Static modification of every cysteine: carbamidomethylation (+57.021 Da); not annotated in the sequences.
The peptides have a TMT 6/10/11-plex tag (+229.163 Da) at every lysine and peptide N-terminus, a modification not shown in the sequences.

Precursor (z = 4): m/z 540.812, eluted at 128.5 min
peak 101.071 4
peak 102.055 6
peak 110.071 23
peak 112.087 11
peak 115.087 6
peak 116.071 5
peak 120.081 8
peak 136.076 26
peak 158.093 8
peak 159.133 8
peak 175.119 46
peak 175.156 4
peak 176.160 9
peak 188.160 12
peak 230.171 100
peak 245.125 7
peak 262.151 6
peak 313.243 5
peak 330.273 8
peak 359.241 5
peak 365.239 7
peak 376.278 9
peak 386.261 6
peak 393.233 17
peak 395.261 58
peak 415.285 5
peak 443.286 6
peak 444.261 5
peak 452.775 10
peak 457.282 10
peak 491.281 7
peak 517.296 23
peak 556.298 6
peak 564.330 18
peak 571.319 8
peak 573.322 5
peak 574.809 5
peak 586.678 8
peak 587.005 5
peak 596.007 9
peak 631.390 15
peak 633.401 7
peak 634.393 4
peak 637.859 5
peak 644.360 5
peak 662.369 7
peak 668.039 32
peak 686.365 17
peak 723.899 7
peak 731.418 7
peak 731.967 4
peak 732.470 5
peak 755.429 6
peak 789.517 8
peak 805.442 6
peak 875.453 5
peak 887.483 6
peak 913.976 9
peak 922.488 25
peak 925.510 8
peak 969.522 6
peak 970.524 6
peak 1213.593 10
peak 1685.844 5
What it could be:
1) YYKVDEN(+0.98)GKISR 99%
Formula: C89[13C]12H161N20[15N]3O28
Calculated monoisotopic mass: 2159.2195 Da
Intensity explained: 54%
Bonds covered: 10 of 11
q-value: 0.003
Species: Mus musculus
Labelled peaks: 175.119 [y1], 262.151 [y2], 789.517 [y5], 395.261 [y5 2+], 452.775 [y6 2+], 517.296 [y7 2+], 574.809 [y8 2+], 393.233 [b1], 556.298 [b2], 457.282 [b3 2+], 564.330 [b5 2+], 686.365 [b7 2+], 596.007 [b9 3+], 158.093 [y1-NH3], 245.125 [y2-NH3], 444.261 [y6-NH3 2+], 365.239 [a1], 102.055 [Imm-E], 112.087 [Imm-R-NH3], 136.076 [Imm-Y], 230.171 [whole tag]

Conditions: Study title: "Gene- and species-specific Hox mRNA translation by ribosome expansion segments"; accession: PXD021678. The sample comes from Mus musculus. Sample conditions: strain: C3H/10T1/2; material: cell lysate; extract: 4xS1m aptamer RNA pulldown, RNase A eluate. Peptides were generated by digestion with trypsin. MS instrument: LTQ Orbitrap Elite | fragmentation: HCD.